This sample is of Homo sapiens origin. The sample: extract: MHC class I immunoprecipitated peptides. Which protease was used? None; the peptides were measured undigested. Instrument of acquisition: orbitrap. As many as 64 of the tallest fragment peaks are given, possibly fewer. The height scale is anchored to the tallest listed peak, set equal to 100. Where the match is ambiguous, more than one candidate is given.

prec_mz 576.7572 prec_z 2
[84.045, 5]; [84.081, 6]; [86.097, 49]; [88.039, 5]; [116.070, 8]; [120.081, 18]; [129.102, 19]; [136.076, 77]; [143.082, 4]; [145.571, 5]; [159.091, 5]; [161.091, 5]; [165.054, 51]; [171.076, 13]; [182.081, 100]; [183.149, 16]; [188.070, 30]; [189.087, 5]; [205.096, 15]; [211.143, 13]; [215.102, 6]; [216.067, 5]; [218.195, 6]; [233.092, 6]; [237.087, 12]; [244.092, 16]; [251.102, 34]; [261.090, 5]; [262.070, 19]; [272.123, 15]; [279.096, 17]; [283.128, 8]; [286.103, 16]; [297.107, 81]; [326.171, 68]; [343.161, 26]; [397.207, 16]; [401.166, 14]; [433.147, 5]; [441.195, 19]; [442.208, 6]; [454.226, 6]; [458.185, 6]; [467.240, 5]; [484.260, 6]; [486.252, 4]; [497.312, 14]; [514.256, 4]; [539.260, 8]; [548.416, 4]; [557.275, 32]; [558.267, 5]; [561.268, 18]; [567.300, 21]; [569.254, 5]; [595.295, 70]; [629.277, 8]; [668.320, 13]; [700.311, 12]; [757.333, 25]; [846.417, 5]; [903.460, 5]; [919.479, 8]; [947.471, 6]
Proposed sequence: STDPLDAGVDY
Reliability: 0.99
PTMs: none; Monoisotopic mass: 1151.4982 Da; Error: +1.4 ppm; Explained intensity: 52%; Cleavages seen: 7 of 10; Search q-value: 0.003; From protein: Serine/threonine-protein phosphatase 6 regulatory ankyrin repeat subunit C (ANKRD52, Q8NB46); Protein positions: 779-789; Organism: Homo sapiens; Neutral mass: 1151.500 Da; Order not fixed by the main ion series: S1-T2, D3-P4, L5-D6
What each peak is:
[84.045, 5] = ?; [84.081, 6] = ?; [86.097, 49] = L/I immonium; [88.039, 5] = D immonium; [116.070, 8] = ?; [120.081, 18] = ?; [129.102, 19] = ?; [136.076, 77] = Y immonium; [143.082, 4] = ?; [145.571, 5] = ?; [159.091, 5] = ?; [161.091, 5] = a2; [165.054, 51] = ?; [171.076, 13] = b2-H2O; [182.081, 100] = y1; [183.149, 16] = ?; [188.070, 30] = ?; [189.087, 5] = b2; [205.096, 15] = ?; [211.143, 13] = ?; [215.102, 6] = ?; [216.067, 5] = ?; [218.195, 6] = ?; [233.092, 6] = ?; [237.087, 12] = ?; [244.092, 16] = internal-DAG; [251.102, 34] = ?; [261.090, 5] = ?; [262.070, 19] = ?; [272.123, 15] = internal-GVD; [279.096, 17] = y2-H2O; [283.128, 8] = ?; [286.103, 16] = b3-H2O; [297.107, 81] = y2; [326.171, 68] = internal-DPL; [343.161, 26] = internal-DAGV; [397.207, 16] = internal-PLDA; [401.166, 14] = b4; [433.147, 5] = ?; [441.195, 19] = internal-DPLD; [442.208, 6] = ?; [454.226, 6] = internal-PLDAG; [458.185, 6] = ?; [467.240, 5] = ?; [484.260, 6] = ?; [486.252, 4] = ?; [497.312, 14] = ?; [514.256, 4] = ?; [539.260, 8] = ?; [548.416, 4] = ?; [557.275, 32] = ?; [558.267, 5] = ?; [561.268, 18] = ?; [567.300, 21] = ?; [569.254, 5] = ?; [595.295, 70] = ?; [629.277, 8] = b6; [668.320, 13] = ?; [700.311, 12] = b7; [757.333, 25] = b8; [846.417, 5] = ?; [903.460, 5] = ?; [919.479, 8] = ?; [947.471, 6] = ?